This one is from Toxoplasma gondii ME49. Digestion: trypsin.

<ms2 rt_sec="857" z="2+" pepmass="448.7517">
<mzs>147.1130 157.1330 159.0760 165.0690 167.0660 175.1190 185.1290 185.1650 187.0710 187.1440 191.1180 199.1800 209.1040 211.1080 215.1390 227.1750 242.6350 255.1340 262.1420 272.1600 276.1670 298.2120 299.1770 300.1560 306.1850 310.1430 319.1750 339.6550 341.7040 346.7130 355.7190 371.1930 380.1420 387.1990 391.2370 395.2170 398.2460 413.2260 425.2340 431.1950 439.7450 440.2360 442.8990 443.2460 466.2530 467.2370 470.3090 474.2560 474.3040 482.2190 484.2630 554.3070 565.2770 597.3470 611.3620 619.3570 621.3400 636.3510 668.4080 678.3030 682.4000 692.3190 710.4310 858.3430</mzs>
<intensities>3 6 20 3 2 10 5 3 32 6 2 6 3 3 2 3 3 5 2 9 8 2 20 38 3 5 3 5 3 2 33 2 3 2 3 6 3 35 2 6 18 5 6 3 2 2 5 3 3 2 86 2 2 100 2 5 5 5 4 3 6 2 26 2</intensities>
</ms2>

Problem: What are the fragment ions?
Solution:
175.1190 → y1 +R
276.1670 → y2 +T
413.2260 → y3 +H
484.2630 → y4 +A
242.6350 → y4 2+
597.3470 → y5 +L
299.1770 → y5 2+
710.4310 → y6 +L
355.7190 → y6 2+
391.2370 → y7 2+ +A
187.0710 → b2 +DA
300.1560 → b3 +L
621.3400 → b6 +LAH
395.2170 → y3-H2O
466.2530 → y4-H2O
467.2370 → y4-NH3
346.7130 → y6-H2O 2+
159.0760 → a2
272.1600 → a3
439.7450 → p-H2O 2+
440.2360 → p-NH3 2+
157.1330 → int. AL-CO
185.1290 → int. AL
199.1800 → int. LL-CO
209.1040 → int. AH
227.1750 → int. LL
298.2120 → int. ALL

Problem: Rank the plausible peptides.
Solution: {"DALLAHTR": "99%"}